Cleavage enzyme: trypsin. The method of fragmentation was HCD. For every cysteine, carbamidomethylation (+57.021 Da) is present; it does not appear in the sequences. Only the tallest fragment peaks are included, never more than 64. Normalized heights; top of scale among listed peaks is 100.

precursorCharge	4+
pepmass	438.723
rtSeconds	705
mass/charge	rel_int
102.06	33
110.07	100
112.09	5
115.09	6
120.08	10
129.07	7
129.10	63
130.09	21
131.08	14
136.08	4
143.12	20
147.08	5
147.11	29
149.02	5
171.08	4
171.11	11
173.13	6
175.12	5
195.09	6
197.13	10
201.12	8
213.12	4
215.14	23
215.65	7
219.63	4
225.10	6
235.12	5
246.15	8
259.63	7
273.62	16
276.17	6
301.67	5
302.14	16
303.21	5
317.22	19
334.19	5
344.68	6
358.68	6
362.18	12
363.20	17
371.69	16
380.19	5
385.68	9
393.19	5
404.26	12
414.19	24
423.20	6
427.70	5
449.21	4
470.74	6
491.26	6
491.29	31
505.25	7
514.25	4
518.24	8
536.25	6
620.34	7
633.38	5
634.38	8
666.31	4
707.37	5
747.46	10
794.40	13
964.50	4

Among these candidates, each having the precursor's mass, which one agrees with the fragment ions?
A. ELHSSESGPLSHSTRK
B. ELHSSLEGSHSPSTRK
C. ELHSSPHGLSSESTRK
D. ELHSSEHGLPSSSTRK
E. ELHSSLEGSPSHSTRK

Choose C, ELHSSPHGLSSESTRK. Matched b and y ions stand at 6 for A, 6 for B, 11 for C, 6 for D and 6 for E.

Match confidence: 99%
Assigned peaks: 102.06 a1, 110.07 imm(H), 112.09 imm(R-NH3), 129.10 y1-H2O, 130.09 y1-NH3, 143.12 int GL-CO, 147.11 y1, 171.11 int GL, 173.13 int LS-CO, 195.09 int HG, 201.12 int LS, 215.14 a2, 225.10 int HS, 235.12 int PH, 246.15 y4++, 301.67 y5-H2O++, 303.21 y2, 362.18 b3-H2O, 380.19 b3, 385.68 b7-H2O++, 404.26 y3, 414.19 b8-H2O++, 423.20 b8++, 449.21 b4-H2O, 470.74 b9-H2O++, 491.29 y4, 514.25 b10-H2O++, 536.25 b5-H2O, 620.34 y5, 707.37 y6, 794.40 y7, 964.50 y9